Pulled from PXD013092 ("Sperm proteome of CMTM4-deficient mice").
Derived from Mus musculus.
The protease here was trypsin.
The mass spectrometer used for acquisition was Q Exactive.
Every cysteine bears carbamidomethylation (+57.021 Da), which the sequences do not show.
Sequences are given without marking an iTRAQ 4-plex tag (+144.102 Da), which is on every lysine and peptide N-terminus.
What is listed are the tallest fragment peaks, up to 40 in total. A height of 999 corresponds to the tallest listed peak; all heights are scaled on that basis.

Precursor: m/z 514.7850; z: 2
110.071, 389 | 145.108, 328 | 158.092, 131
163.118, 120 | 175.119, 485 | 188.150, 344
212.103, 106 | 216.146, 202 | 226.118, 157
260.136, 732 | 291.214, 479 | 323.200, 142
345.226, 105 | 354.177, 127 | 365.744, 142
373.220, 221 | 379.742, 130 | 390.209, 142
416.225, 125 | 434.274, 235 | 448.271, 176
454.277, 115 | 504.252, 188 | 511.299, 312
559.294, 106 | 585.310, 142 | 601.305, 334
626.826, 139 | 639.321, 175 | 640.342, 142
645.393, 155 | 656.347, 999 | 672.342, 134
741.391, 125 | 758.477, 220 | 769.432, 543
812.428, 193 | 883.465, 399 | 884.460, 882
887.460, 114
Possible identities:
* DLPQQQR (confidence 0.99)
Modified residues: only the fixed ones
Theoretical neutral mass: 1027.5532 Da
Explained intensity: 38%
Bond coverage: 4 of 6
Source protein: EF-hand calcium-binding domain-containing protein 5 (Efcab5, A0JP43)
Organism: Mus musculus
Precursor neutral mass: 1027.555 Da
Fragment assignments: cleaved tag 145.11; y1-NH3+ 158.09; y1+ 175.12; b1+ 260.14; a2+ 345.23; internal PQQ 354.18; b2+ 373.22; y4+ 559.29; y5-NH3+ 639.32; y5+ 656.35; y6+ 769.43